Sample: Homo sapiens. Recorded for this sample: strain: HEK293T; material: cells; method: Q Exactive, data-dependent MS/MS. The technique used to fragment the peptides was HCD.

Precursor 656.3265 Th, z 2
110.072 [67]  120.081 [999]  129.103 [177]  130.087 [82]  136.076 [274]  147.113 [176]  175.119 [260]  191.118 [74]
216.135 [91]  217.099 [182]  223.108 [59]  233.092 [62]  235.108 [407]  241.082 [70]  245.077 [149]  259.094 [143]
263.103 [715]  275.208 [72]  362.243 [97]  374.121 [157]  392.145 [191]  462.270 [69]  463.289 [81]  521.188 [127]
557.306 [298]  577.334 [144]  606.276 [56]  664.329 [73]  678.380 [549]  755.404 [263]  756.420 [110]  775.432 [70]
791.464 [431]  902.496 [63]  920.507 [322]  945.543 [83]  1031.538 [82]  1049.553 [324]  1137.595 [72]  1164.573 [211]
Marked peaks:
mz,ion
147.113,y1 +K
275.208,y2 +K
362.243,y3 +S
463.289,y4 +T
577.334,y5 +N
678.380,y6 +T
791.464,y7 +L
920.507,y8 +E
1049.553,y9 +E
1164.573,y10 +D
263.103,b2 +FD
392.145,b3 +E
521.188,b4 +E
129.103,y1-H2O
130.087,y1-NH3
902.496,y8-H2O
1031.538,y9-H2O
235.108,a2
216.135,int(SK)
241.082,int(EE-H2O)
245.077,int(DE)
259.094,int(EE)
374.121,int(DEE)
120.081,immonium F
Match: FDEELTNTSKK (prob. 99%)
Molecular formula: C56H90N14O22 | Explained intensity: 74% | Protein: Probable ATP-dependent RNA helicase DDX27 (DDX27, Q96GQ7) | Residues: 717-727 | Observed mass: 1310.638 Da | Order taken from the database: none